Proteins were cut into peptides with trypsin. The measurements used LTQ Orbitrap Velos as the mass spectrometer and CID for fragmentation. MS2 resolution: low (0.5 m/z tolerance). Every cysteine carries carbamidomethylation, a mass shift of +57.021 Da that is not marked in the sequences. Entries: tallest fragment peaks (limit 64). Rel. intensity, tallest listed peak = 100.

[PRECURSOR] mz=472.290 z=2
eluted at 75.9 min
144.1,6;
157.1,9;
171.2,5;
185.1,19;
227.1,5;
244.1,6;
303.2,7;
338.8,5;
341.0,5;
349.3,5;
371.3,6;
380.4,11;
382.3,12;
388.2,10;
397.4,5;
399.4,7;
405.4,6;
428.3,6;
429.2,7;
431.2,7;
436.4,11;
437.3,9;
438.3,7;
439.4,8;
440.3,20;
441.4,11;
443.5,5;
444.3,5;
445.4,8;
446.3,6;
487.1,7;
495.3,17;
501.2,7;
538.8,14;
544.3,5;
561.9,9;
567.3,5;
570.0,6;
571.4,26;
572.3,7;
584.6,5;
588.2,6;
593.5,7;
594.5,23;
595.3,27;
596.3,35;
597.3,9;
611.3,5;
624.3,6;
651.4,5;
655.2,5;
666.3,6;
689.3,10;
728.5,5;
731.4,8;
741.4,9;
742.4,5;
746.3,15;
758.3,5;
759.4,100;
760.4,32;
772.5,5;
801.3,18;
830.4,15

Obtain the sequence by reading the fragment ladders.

For precursor m/z 472.290 and charge 2+: neutral mass 942.565 Da.

y ions: C-terminus first, starting mass water plus a proton (19.018):
y(n) 382.3: +363.3 = an open gap
y(n) 495.3: +113.0 = L/I
y(n) 596.3: +101.0 = T
y(n) 759.4: +163.1 = Y
y(n) 830.4: +71.0 = A
Mass difference, last y ion to MH+: 113.2 = L/I

Together the steps give LAYTL[363.3 Da], with each open stretch written as its mass. Each L may be isoleucine.

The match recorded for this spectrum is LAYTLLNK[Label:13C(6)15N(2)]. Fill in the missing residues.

LNK[Label:13C(6)15N(2)] accounts for the 363.3 gap (calc. 363.236).
The whole peptide comes to 942.563 Da, against 942.565 measured.

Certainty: 99%
Labelled peaks: 759.4: y6; 596.3: y5; 760.4: y6 iso1; 185.1: b2; 495.3: y4; 830.4: y7; 382.3: y3; 380.4: y6^2; 741.4: y6-H2O; 157.1: a2; 597.3: y5 iso1; 431.2: b4-H2O; 772.5: b7-NH3; 544.3: b5-H2O